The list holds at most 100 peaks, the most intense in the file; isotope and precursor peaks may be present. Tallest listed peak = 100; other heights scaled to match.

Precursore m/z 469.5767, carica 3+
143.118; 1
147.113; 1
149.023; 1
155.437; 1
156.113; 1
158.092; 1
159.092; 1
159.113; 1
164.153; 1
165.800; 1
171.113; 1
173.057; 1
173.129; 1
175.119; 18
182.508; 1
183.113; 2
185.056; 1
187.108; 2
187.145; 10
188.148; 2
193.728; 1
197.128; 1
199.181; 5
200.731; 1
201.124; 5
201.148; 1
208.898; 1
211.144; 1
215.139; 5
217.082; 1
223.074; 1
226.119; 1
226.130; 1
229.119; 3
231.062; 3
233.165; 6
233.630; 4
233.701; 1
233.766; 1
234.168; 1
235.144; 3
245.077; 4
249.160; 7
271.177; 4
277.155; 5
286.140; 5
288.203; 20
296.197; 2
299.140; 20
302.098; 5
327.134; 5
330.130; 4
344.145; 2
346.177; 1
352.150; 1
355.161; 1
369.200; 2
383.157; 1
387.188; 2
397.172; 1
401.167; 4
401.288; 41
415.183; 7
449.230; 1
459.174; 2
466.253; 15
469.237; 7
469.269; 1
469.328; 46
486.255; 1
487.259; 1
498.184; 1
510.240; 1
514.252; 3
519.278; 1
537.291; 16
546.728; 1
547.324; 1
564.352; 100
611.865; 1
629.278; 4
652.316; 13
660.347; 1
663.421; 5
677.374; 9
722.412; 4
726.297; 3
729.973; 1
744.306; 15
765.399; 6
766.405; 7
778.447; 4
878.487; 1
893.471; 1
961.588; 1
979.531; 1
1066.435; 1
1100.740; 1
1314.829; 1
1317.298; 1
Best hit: LGDEVDDVYLIR
Estimated confidence: 0.99
Close rivals: n/a
Precursor mass error: -0.5 ppm; Backbone bonds with an ion: 10 of 11; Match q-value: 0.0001; Stretches of unproven order: L1-G2
Peak annotations:
143.118	a2
158.092	y1-NH3
171.113	b2
173.057	int(GD)
175.119	y1
201.124	int(EV-CO)
201.148	y3^2
217.082	int(DE-CO)
229.119	int(EV)
231.062	int(DD)
245.077	int(DE)
249.160	int(YL-CO)
271.177	y2-NH3
277.155	int(YL)
286.140	b3
288.203	y2
302.098	int(GDE)
330.130	int(VDD)
344.145	int(DEV)
387.188	a4
397.172	b4-H2O
401.167	int(GDEV)
401.288	y3
415.183	b4
459.174	int(DEVD)
486.255	a5
514.252	b5
547.324	y4-NH3
564.352	y4
629.278	b6
663.421	y5
726.297	b7-H2O
744.306	b7
778.447	y6
893.471	y7

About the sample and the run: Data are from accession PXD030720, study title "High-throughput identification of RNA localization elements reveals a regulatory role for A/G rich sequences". The sample comes from Mus musculus. Recorded for this sample: material: RNA pull-down eluate from differentiated neuronal cell lysate; extract: desthiobiotinylated RNA affinity purification. Digestion: trypsin. What were the spectra measured on? Q Exactive HF. Where isotope peaks gave a fragment's charge, it was converted to its singly charged m/z.